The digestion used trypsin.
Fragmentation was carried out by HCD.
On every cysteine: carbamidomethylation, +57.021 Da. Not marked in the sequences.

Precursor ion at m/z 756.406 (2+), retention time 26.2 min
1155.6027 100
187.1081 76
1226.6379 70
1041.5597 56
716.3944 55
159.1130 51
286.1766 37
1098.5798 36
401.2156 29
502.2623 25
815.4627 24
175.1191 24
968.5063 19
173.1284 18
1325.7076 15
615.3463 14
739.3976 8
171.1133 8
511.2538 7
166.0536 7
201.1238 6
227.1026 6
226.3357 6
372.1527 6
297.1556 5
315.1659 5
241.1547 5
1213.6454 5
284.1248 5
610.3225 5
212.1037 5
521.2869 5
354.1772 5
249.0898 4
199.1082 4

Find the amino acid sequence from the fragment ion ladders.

The neutral mass is 1510.797 Da for the 2+ precursor at m/z 756.406.

Series: y; read from: C-terminus; start: water plus a proton (19.018):
y1 175.1191: +156.1013 = R
y3 401.2156: +226.0965 = a gap (could be E + P, in either order)
y4 502.2623: +101.0467 = T
y5 615.3463: +113.0840 = L/I
y6 716.3944: +101.0481 = T
y7 815.4627: +99.0683 = V
y9 1041.5597: +226.0970 = a gap (could be E + P, in either order)
y10 1098.5798: +57.0201 = G
y11 1155.6027: +57.0229 = G
y12 1226.6379: +71.0352 = A
y13 1325.7076: +99.0697 = V
MH+ exceeds the last y ion by 186.10, corresponding to a gap (could be W, or S + V, in either order)

Take a proton (1.007) as the start and read the b series from the N-terminus:
b2 187.1081: +186.1008 = a gap (could be S + V, in either order)
b3 286.1766: +99.0685 = V

Result: [186.1008 Da]VAGG[226.0970 Da]VTLT[226.0965 Da]R, incomplete where a mass is shown. I and L are not distinguished.

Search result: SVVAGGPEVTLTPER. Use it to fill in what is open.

SV weighs 186.100, for the gap of 186.1008.
PE weighs 226.095, for the gap of 226.0970.
PE weighs 226.095, for the gap of 226.0965.
The whole peptide comes to 1510.799 Da, against 1510.797 measured.

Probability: 99%
Assignments:
ion	m/z
y1	175.1191
y3	401.2156
y4	502.2623
y5	615.3463
y6	716.3944
y7	815.4627
y9	1041.5597
y9^2+	521.2869
y10	1098.5798
y11	1155.6027
y12	1226.6379
y13	1325.7076
b2	187.1081
b3	286.1766
a2	159.1130
internal-VA	171.1133
internal-VT-CO	173.1284
internal-TP	199.1082
internal-VT	201.1238
internal-GGP	212.1037
internal-PE	227.1026
internal-GPE	284.1248